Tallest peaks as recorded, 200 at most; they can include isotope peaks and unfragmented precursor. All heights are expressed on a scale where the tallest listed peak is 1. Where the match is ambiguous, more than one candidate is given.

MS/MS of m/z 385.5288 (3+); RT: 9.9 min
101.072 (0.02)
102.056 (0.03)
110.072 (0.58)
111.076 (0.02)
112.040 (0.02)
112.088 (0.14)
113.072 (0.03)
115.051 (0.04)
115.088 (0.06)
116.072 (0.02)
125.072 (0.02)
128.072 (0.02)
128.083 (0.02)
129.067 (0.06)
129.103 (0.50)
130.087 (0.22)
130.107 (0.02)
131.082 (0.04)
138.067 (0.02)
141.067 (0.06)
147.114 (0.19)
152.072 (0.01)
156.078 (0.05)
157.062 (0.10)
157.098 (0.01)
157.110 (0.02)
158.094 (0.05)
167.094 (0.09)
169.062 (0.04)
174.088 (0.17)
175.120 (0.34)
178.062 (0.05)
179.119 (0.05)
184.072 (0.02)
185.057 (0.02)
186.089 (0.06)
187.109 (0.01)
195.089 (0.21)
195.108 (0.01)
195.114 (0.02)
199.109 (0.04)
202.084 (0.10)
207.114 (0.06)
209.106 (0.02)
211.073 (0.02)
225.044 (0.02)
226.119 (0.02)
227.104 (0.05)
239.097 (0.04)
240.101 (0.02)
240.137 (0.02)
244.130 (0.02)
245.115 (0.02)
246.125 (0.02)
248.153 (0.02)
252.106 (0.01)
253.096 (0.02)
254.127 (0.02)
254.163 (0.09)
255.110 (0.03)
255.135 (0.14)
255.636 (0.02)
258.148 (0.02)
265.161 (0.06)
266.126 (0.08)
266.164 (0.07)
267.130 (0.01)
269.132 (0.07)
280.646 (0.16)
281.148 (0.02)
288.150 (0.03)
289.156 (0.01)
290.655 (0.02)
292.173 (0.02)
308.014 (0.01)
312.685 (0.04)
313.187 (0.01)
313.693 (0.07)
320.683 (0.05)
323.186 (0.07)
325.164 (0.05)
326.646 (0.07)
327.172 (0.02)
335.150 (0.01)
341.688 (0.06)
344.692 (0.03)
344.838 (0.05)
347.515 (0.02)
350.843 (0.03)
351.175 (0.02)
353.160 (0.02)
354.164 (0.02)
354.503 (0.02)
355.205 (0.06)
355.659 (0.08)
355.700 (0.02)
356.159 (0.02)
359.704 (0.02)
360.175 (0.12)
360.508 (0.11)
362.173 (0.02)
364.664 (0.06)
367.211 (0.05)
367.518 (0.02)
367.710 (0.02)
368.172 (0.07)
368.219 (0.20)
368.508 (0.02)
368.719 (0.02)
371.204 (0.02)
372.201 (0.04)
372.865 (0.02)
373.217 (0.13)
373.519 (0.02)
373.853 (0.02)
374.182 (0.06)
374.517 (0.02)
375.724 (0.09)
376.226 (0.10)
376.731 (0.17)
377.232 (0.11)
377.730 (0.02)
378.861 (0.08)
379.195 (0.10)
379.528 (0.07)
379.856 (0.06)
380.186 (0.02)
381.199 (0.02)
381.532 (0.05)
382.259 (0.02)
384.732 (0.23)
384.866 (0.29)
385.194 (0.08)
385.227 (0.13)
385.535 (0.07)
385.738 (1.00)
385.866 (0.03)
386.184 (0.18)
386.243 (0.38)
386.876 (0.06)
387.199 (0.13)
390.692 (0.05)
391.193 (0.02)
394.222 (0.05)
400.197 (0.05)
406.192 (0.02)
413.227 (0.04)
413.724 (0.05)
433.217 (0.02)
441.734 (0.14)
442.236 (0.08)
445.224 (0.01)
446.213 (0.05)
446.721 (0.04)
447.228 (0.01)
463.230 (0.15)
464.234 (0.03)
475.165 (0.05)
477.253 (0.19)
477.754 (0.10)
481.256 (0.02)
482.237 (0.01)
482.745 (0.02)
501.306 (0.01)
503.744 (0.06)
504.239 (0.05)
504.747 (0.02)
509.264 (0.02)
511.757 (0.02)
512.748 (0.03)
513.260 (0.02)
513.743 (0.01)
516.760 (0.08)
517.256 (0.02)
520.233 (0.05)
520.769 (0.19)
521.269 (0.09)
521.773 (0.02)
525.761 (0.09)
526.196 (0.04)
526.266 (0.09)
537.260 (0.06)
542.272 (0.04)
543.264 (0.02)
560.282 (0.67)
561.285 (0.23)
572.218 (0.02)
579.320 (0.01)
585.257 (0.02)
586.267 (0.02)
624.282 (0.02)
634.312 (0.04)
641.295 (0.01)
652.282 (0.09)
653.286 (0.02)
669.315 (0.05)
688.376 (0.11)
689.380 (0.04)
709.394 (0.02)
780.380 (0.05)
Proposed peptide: NSAGHKPSSNR
Estimated probability: 99%
Chemical formula: C45H75N19O17 | Theoretical neutral mass: 1153.5588 Da | Error: +5.0 ppm | Protein: AF4/FMR2 family member 4 (AFF4, Q9UHB7) | Protein positions: 788-798 | Neutral mass: 1153.565 Da
Annotated peaks: 560.28 is y5+; 110.07 is imm H; 175.12 is y1+; 561.29 is y5+ M+1; 477.25 is y9++; 520.77 is y10++; 174.09 is a2+; 280.65 is y5++; 463.23 is y4+; 441.73 is y8++; 112.09 is imm R-NH3; 688.38 is y6+; 202.08 is b2+; 477.75 is y9++ M+1; 521.27 is y10++ M+1; 266.13 is AGH internal; 442.24 is y8++ M+1; 323.19 is GHK internal; 379.86 is precursor-NH3+++; 158.09 is y1-NH3+; 394.22 is AGHK internal; 413.23 is y7++; 689.38 is y6+ M+1; 542.27 is y5-H2O+; 255.11 is b3-H2O+; 344.69 is y6++; 464.23 is y4+ M+1; 281.15 is y5++ M+1; 353.16 is SAGH internal; 157.11 is y1-H2O+; 347.52 is y10+++; 185.06 is b2-NH3+; 111.08 is imm H M+1; 521.77 is y10++ M+2; 184.07 is b2-H2O+; 433.22 is y8-NH3++; 445.22 is y4-H2O+; 267.13 is AGH internal M+1

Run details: The biological source of the sample is Homo sapiens. Conditions of this sample: material: cell line; strain: IOSE397. Peptides were produced with trypsin as the protease. Frag. method: HCD.